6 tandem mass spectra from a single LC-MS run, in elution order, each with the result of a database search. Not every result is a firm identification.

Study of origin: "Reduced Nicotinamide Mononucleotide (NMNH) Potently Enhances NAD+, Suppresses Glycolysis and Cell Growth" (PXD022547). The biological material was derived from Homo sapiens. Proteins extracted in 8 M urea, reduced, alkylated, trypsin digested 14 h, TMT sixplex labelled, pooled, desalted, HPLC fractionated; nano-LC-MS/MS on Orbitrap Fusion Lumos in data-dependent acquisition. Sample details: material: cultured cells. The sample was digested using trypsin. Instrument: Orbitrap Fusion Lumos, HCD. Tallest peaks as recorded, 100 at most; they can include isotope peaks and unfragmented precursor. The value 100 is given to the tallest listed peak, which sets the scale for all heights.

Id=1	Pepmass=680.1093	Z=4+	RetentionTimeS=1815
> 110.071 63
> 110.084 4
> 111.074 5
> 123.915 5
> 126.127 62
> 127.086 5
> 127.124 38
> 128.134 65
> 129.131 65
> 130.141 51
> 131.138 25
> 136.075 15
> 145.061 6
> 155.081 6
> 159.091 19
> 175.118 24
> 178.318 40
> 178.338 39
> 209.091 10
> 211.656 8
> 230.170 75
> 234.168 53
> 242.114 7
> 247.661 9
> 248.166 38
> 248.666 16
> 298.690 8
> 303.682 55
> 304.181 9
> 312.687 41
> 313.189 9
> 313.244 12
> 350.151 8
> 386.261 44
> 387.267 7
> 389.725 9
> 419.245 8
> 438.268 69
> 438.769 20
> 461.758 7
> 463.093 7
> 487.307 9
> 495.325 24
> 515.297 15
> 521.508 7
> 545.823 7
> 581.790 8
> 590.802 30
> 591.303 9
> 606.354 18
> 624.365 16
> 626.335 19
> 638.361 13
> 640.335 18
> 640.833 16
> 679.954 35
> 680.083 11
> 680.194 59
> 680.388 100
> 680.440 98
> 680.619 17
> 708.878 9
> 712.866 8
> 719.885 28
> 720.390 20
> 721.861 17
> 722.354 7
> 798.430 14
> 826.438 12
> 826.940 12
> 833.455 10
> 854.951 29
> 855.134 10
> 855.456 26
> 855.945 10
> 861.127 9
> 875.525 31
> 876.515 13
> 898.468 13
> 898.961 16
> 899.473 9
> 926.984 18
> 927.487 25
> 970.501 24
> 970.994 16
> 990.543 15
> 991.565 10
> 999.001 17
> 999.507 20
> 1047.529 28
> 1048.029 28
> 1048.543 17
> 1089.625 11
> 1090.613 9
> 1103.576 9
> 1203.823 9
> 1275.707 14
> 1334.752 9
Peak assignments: 175.118 y1; 875.525 y5; 438.268 y5(2+); 990.543 y6; 1089.625 y7; 1275.707 y8; 638.361 y8(2+); 719.885 y9(2+); 826.438 y12(2+); 854.951 y13(2+); 898.468 y14(2+); 926.984 y15(2+); 970.501 y16(2+); 999.001 y17(2+); 1047.529 y18(2+); 495.325 b2; 248.166 b2(2+); 624.365 b3; 312.687 b3(2+); 389.725 b5(2+); 461.758 b7(2+); 590.802 b11(2+); 640.335 b12(2+); 721.861 b13(2+); 606.354 b3-18; 303.682 b3-18(2+); 581.790 b11-18(2+); 712.866 b13-18(2+); 127.086 int PG-28; 145.061 int GS; 155.081 int PG; 242.114 int PGS; 350.151 int YW; 487.307 int K[TMT6plex]E; 110.071 imm. H; 136.075 imm. Y; 159.091 imm. W; 230.170 intact tag; 126.127 reporter; 127.124 reporter; 128.134 reporter; 129.131 reporter; 130.141 reporter; 131.138 reporter; 111.074 imm. H+i; 248.666 b2(2+)+i; 304.181 b3-18(2+)+i; 313.189 b3(2+)+i; 438.769 y5(2+)+i; 591.303 b11(2+)+i; 640.833 b12(2+)+i; 720.390 y9(2+)+i; 826.940 y12(2+)+i; 855.456 y13(2+)+i; 927.487 y15(2+)+i; 999.507 y17(2+)+i; 1048.029 y18(2+)+i
Proposed sequence: HK[TMT6plex]EPGSGSGGGVYWVDSQQK[TMT6plex]R
Estimated probability: 0.99
Elemental formula: C113[13C]8H187N33[15N]2O36
Backbone bonds with an ion: 15 of 20
Organism: Homo sapiens

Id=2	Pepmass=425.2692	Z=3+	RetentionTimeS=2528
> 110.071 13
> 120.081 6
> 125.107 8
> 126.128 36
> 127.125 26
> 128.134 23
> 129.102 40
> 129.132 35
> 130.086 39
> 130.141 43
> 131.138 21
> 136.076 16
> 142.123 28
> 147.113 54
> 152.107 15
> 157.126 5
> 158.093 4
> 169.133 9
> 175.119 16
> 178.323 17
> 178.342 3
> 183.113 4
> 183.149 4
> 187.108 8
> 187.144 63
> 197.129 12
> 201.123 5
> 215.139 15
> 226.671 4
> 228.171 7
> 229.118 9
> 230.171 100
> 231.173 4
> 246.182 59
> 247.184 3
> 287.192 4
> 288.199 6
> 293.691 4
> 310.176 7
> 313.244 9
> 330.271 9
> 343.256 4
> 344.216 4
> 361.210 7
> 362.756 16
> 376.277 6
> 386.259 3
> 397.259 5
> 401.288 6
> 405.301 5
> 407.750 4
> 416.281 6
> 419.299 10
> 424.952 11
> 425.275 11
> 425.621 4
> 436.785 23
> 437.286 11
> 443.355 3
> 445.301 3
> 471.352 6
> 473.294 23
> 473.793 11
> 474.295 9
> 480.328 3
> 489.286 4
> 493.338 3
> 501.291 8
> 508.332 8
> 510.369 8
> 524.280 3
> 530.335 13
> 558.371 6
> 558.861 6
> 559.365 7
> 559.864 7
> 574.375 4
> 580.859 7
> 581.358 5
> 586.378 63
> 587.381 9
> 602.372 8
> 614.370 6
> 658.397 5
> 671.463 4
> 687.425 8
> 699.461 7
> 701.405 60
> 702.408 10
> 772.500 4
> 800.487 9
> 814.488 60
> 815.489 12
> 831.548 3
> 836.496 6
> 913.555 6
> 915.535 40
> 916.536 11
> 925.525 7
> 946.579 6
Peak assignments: 175.119 y1; 473.294 y4; 586.378 y5; 293.691 y5(2+); 699.461 y6; 361.210 b1; 687.425 b4; 344.216 b4(2+); 158.093 y1-17; 230.171 intact tag; 126.128 reporter; 127.125 reporter; 128.134 reporter; 129.132 reporter; 130.141 reporter; 131.138 reporter; 231.173 intact tag+i; 474.295 y4+i; 587.381 y5+i
Proposed sequence: [TMT6plex]-MGRLLRAAR selected as M+1
Estimated probability: 0.40
Other candidates: other, probability 0.60

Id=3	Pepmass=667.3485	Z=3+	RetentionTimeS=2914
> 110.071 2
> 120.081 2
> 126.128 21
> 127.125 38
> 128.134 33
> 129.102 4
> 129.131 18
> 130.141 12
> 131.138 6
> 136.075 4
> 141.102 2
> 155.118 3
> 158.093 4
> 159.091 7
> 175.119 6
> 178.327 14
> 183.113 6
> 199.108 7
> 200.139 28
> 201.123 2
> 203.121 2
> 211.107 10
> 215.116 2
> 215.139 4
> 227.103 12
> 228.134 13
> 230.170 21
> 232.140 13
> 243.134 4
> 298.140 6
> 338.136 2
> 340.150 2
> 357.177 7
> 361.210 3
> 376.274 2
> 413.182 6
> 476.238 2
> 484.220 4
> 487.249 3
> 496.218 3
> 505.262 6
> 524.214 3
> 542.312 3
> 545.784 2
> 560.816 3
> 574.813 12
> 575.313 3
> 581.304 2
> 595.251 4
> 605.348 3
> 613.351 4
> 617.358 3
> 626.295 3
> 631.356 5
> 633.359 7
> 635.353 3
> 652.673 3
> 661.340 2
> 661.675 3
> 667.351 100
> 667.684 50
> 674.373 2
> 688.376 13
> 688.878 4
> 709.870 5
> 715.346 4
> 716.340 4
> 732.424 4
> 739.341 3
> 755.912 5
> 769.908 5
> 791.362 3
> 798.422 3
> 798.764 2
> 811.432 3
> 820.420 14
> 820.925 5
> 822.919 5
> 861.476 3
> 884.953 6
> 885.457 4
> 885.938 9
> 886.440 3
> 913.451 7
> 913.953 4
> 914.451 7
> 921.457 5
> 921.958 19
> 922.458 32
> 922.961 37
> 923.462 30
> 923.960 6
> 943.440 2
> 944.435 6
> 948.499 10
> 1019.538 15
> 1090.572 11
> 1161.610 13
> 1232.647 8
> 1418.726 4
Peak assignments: 175.119 y1; 232.140 y2; 739.341 y6; 605.348 y8(2+); 361.210 b1; 791.362 b5; 574.813 b6(2+); 631.356 b7(2+); 688.376 b8(2+); 769.908 b9(2+); 820.420 b10(2+); 884.953 b11(2+); 913.451 b12(2+); 158.093 y1-17; 215.116 y2-17; 811.432 b10-18(2+); 661.340 prec-18(3+); 661.675 prec-17(3+); 667.351 prec(3+); 120.081 imm. F; 136.075 imm. Y; 230.170 intact tag; 126.128 reporter; 127.125 reporter; 128.134 reporter; 129.131 reporter; 130.141 reporter; 131.138 reporter; 575.313 b6(2+)+i; 667.684 prec(3+)+i; 688.878 b8(2+)+i; 820.925 b10(2+)+i; 885.457 b11(2+)+i; 913.953 b12(2+)+i; 914.451 b12(2+)+2i
Proposed sequence: [TMT6plex]-MFN[Ammonia-loss]GEK[TMT6plex]INYTEGR
Estimated probability: 0.70
Other candidates: other, probability 0.30

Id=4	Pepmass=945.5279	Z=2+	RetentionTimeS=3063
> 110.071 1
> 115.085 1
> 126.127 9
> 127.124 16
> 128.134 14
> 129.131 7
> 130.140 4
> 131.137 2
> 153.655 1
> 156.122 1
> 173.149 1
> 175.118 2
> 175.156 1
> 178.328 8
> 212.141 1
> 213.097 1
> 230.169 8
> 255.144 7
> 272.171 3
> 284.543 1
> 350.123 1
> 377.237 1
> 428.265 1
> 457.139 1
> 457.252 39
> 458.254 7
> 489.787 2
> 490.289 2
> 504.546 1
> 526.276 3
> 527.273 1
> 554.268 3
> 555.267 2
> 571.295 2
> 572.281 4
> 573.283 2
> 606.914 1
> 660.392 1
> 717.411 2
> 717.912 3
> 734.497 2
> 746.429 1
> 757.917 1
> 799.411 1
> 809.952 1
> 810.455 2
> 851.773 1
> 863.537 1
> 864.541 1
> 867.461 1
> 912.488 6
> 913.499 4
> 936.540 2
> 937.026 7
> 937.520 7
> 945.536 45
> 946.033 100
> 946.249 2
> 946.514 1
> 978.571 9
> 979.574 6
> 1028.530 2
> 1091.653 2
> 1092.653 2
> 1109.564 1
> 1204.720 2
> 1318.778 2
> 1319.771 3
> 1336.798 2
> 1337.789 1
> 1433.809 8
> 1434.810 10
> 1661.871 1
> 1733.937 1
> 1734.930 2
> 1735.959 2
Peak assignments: 175.118 y1; 272.171 y2; 457.252 y4; 572.281 y5; 799.411 y7; 912.488 y8; 377.237 b1; 734.497 b2; 863.537 b3; 978.571 b4; 1091.653 b5; 1204.720 b6; 1318.778 b7; 1433.809 b8; 717.411 b8(2+); 809.952 b10(2+); 255.144 y2-17; 936.540 prec-18(2+); 937.026 prec-17(2+); 945.536 prec(2+); 230.169 intact tag; 126.127 reporter; 127.124 reporter; 128.134 reporter; 129.131 reporter; 130.140 reporter; 131.137 reporter; 458.254 y4+i; 573.283 y5+i; 810.455 b10(2+)+i; 864.541 b3+i; 913.499 y8+i; 937.520 prec-17(2+)+i; 946.033 prec(2+)+i; 979.574 b4+i; 1092.653 b5+i; 1319.771 b7+i; 1434.810 b8+i
Proposed sequence: [TMT6plex]-FK[TMT6plex]EDLLNN[Deamidated]GQPR
Estimated probability: 0.98
Elemental formula: C78[13C]8H138N20[15N]2O25
Backbone bonds with an ion: 10 of 11
Organism: Homo sapiens

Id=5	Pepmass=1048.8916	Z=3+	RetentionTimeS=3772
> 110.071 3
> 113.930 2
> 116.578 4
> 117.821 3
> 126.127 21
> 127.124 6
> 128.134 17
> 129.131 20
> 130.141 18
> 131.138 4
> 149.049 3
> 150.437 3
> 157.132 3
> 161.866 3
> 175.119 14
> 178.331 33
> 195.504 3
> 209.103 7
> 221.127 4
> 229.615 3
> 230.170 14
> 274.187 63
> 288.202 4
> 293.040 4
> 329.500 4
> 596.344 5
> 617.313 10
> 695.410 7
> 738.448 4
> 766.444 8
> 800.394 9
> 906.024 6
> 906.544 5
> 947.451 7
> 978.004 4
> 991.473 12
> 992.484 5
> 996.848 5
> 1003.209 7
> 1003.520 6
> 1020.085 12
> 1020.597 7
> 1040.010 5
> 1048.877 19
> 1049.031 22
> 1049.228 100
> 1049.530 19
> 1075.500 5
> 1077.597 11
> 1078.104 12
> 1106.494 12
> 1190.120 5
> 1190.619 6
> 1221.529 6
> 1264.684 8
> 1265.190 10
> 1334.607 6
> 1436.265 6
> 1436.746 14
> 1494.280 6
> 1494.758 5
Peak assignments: 175.119 y1; 274.187 y2; 617.313 y5; 991.473 y9; 1106.494 y10; 1221.529 y11; 1334.607 y12; 1190.120 y19(2+); 1003.209 y23(3+); 209.103 b2; 695.410 b4; 766.444 b5; 596.344 b9(2+); 906.024 b12(2+); 1020.085 b14(2+); 1077.597 b15(2+); 1264.684 b19(2+); 1436.265 b22(2+); 1436.746 b11-17; 738.448 a5; 110.071 imm. H; 230.170 intact tag; 126.127 reporter; 127.124 reporter; 128.134 reporter; 129.131 reporter; 130.141 reporter; 131.138 reporter; 992.484 y9+i; 1078.104 b15(2+)+i; 1190.619 y19(2+)+i; 1265.190 b19(2+)+i
Proposed sequence: HAEK[TMT6plex]APTNIVYK[TMT6plex]IDDMTAAPMDVR
Estimated probability: 0.90
Elemental formula: C132[13C]8H228N34[15N]2O41S2
Backbone bonds with an ion: 12 of 23
Organism: Homo sapiens

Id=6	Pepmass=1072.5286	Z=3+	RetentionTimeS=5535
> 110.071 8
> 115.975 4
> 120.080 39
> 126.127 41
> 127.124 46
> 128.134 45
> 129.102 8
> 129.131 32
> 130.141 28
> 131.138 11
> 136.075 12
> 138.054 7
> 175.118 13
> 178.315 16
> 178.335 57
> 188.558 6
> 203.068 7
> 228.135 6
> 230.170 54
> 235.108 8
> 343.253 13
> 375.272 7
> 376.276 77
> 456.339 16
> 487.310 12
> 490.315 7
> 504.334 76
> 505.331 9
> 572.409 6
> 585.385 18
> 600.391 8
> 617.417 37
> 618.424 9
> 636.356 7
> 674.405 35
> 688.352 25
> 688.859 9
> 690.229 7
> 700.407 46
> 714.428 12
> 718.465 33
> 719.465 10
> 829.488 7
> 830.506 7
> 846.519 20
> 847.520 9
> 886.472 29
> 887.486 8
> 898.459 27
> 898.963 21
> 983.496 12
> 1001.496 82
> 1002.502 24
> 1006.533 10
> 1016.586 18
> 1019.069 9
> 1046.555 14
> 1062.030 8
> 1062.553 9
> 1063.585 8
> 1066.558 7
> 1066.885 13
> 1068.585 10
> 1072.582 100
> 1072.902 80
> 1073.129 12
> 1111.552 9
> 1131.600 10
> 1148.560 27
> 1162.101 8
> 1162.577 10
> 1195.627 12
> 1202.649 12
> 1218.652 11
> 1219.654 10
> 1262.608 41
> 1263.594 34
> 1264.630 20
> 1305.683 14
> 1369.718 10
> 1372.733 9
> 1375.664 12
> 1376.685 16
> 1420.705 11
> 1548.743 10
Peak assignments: 376.276 y1; 504.334 y2; 617.417 y3; 718.465 y4; 846.519 y5; 1195.627 y8; 343.253 b1; 456.339 b2; 585.385 b3; 700.407 b4; 886.472 b6; 1001.496 b7; 1148.560 b8; 1262.608 b9; 487.310 y2-17; 600.391 y3-17; 1016.586 y7-64; 1218.652 y9-64; 1264.630 y9-18; 1305.683 y10-64; 1420.705 y11-64; 983.496 b7-18; 203.068 int DS; 228.135 int NL; 120.080 imm. F; 230.170 intact tag; 126.127 reporter; 127.124 reporter; 128.134 reporter; 129.131 reporter; 130.141 reporter; 131.138 reporter; 618.424 y3+i; 719.465 y4+i; 847.520 y5+i; 1002.502 b7+i; 1219.654 y9-64+i
Proposed sequence: [TMT6plex]-LLEDGEDFNLGDALDSSN[Deamidated]SM[Oxidation]QTIQK[TMT6plex]
Estimated probability: 0.65
Other candidates: [TMT6plex]-LLEDGEDFN[Deamidated]LGDALDSSNSM[Oxidation]QTIQK[TMT6plex], probability 0.30
These differ only in where the modification sits.
Organism: Homo sapiens